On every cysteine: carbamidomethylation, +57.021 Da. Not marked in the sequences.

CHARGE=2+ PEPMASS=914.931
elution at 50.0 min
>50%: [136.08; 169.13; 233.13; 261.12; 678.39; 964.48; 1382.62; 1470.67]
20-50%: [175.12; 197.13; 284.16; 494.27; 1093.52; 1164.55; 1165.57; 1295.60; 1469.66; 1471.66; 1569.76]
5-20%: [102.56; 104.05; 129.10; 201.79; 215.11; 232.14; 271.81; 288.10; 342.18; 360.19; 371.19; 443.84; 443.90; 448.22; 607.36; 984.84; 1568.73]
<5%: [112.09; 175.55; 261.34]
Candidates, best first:
1. YPVSSMAEGNDAIYVGR, probability 99%
Modifications: none; Molecular formula: C79H121N21O27S; Calculated mass: 1827.8461 Da; Intensity explained: 86%; Source protein: Aspartate-semialdehyde dehydrogenase (asd, A0AAE6M775); Residues: 268-284; Order not fixed by the main ion series: Y1-P2, G9-D11, Y14-V15
Peaks accounted for: 175.12 (y1+); 232.14 (y2+); 494.27 (y4+); 607.36 (y5+); 678.39 (y6+); 964.48 (y9+); 1093.52 (y10+); 1164.55 (y11+); 1295.60 (y12+); 1382.62 (y13+); 1469.66 (y14+); 1568.73 (y15+); 261.12 (b2+); 360.19 (b3+); 215.11 (y2-NH3+); 342.18 (b3-H2O+); 233.13 (a2+); 169.13 (int(PV-CO)); 197.13 (int(PV)); 284.16 (int(PVS)); 371.19 (int(PVSS)); 104.05 (immonium M); 112.09 (immonium R-NH3); 136.08 (immonium Y); 1470.67 (y14+ isotope)

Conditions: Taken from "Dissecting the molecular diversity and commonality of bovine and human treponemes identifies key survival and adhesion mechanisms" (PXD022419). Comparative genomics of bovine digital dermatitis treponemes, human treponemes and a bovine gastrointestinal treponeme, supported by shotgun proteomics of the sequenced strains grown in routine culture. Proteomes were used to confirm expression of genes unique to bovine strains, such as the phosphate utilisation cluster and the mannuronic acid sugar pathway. Sample conditions: material: cell pellet. The proteins underwent trypsin digestion. The peptides were measured on Q Exactive.